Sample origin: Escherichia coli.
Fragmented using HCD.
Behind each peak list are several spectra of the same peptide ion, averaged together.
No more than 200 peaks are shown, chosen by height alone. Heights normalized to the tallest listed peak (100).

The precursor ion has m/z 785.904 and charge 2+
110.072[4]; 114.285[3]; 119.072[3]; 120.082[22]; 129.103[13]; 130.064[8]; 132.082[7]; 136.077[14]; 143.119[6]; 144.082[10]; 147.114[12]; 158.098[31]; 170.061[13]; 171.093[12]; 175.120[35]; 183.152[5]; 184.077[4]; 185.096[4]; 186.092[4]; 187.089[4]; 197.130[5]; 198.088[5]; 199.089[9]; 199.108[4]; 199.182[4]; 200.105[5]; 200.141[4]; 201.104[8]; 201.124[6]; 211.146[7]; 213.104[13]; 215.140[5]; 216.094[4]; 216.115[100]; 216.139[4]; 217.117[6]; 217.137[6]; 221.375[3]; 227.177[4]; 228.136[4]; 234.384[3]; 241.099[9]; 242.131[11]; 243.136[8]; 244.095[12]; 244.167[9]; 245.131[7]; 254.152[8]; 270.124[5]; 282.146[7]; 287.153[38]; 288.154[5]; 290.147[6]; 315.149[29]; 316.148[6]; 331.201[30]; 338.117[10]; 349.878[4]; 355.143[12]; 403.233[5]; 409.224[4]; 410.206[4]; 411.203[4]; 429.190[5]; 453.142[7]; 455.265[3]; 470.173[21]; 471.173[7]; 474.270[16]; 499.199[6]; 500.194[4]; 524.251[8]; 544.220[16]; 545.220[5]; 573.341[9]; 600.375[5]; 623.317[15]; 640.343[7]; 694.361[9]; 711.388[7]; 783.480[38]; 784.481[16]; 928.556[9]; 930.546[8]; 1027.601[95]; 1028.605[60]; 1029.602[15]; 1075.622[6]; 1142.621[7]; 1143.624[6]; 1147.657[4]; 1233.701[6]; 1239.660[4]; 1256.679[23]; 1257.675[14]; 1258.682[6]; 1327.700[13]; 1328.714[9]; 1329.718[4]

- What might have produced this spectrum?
  (+57.02)-WANDPFPIVALDR (0.99)

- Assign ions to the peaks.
  175.120 → y1
290.147 → y2
403.233 → y3
474.270 → y4
573.341 → y5
783.480 → y7
930.546 → y8
1027.601 → y9
1142.621 → y10
1256.679 → y11
1327.700 → y12
315.149 → b2
429.190 → b3
544.220 → b4
1239.660 → y11-NH3
216.115 → a1
287.153 → a2
183.152 → PI-CO internal
186.092 → AN internal
211.146 → PI internal
217.137 → PF-CO internal
245.131 → PF internal
455.265 → PFPI internal
120.082 → F immonium
217.117 → a1 13C
288.154 → a2 13C
316.148 → b2 13C
545.220 → b4 13C
784.481 → y7 13C
1028.605 → y9 13C
1029.602 → y9 13C2
1143.624 → y10 13C
1257.675 → y11 13C
1258.682 → y11 13C2
1328.714 → y12 13C
1329.718 → y12 13C2